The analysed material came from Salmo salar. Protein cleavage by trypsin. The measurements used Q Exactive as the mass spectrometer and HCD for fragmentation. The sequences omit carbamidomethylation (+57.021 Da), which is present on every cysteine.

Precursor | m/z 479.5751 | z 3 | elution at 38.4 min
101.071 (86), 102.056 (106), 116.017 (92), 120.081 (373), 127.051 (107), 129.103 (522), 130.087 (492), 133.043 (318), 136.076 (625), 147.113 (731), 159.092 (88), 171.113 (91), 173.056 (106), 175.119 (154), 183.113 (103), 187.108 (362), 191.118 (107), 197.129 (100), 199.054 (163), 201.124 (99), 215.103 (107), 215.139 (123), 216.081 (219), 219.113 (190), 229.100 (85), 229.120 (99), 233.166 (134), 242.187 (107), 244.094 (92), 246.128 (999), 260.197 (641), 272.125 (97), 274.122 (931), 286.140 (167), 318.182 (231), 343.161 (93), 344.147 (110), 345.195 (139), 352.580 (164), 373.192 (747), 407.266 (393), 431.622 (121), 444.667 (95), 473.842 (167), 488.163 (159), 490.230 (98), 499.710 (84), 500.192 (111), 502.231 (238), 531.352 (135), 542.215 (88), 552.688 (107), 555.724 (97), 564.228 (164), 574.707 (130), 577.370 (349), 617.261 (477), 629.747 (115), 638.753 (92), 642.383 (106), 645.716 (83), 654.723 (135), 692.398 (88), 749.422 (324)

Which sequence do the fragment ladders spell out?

Precursor m/z 479.5751, charge 3+, neutral mass 1435.703 Da.

In the y series, reading runs from the C-terminus and begins at water plus a proton (19.018):
y1 147.113: +128.095 = K
y2 260.197: +113.084 = L/I
y3 407.266: +147.069 = F
y5 577.370: +170.104 = maybe A + V, or G + L/I; order not shown
y6 692.398: +115.028 = D
y7 749.422: +57.024 = G
From the last y ion to the intact peptide (MH+): 687.29 = a gap, not read here

b ladder (N-terminus first), start = proton (1.007):
b2 274.122: +273.115 = maybe C(+57.02) + L/I, or S + W; order not shown
b3 373.192: +99.070 = V
b4 502.231: +129.039 = E
b5 617.261: +115.030 = D

Given the precursor mass, the b ion at 617.261 and the y ion at 749.422 break bonds that are 71.04 apart: A

So far the sequence reads <gap 273.115>VEDAGD<gap 170.104>FLK, with masses in place of the unread parts. L is written for L/I.

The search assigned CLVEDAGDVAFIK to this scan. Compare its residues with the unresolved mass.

The gap of 273.115 is C[Carbamidomethyl]L, calculated 273.115.
The gap of 170.104 is VA, calculated 170.106.
Calculated mass 1435.702 Da; observed 1435.703 Da.

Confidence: very strong, 99%
Fragment annotation:
immonium E 102.06
immonium F 120.08
y1-H2O 129.10
y1-NH3 130.09
a1 133.04
y1 147.11
internal VA 171.11
internal GD 173.06
internal DV-CO 187.11
internal AF-CO 191.12
internal VE-CO 201.12
internal DV 215.10
internal AF 219.11
internal VE 229.12
y2-H2O 242.19
internal DAG 244.09
a2 246.13
y2 260.20
internal GDV 272.13
b2 274.12
internal DVA 286.14
internal VAF 318.18
internal AGDV 343.16
internal VED 344.15
a3 345.20
b3 373.19
y3 407.27
b4 502.23
y5 577.37
b5 617.26
y6 692.40
y7 749.42